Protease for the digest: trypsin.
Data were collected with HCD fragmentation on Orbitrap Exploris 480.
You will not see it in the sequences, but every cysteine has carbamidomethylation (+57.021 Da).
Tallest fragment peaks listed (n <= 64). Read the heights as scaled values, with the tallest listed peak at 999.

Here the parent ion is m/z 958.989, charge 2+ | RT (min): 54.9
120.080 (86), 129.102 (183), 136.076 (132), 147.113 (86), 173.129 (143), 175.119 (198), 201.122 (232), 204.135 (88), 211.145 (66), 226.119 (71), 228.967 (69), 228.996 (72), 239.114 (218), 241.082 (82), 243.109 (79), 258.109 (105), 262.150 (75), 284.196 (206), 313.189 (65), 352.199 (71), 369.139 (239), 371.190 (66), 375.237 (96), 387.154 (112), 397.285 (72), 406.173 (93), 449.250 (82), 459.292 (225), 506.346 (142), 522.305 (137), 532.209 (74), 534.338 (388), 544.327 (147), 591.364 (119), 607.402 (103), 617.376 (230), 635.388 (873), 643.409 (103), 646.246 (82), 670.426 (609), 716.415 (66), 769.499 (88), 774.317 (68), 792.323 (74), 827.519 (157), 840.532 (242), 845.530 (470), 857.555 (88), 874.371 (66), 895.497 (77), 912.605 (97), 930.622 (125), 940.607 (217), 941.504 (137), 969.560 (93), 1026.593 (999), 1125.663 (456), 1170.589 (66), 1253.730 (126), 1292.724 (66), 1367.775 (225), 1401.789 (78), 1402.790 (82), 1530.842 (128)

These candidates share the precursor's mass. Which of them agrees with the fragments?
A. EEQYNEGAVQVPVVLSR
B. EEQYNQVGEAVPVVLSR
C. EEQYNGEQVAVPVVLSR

Choose B, EEQYNQVGEAVPVVLSR. Count of matched b and y ions: 10 for A, 14 for B and 11 for C.

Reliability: firm, 99%
Interpreted peaks: 175.119 -> y1, 262.150 -> y2, 375.237 -> y3, 670.426 -> y6, 769.499 -> y7, 840.532 -> y8, 969.560 -> y9, 1026.593 -> y10, 1125.663 -> y11, 1253.730 -> y12, 1367.775 -> y13, 1530.842 -> y14, 387.154 -> b3, 792.323 -> b6, 241.082 -> b2-H2O, 369.139 -> b3-H2O, 532.209 -> b4-H2O, 646.246 -> b5-H2O, 774.317 -> b6-H2O, 874.371 -> b7-NH3, 173.129 -> internal-LS-CO, 201.122 -> internal-LS, 243.109 -> internal-NQ, 258.109 -> internal-EQ, 406.173 -> internal-QYN, 136.076 -> imm Y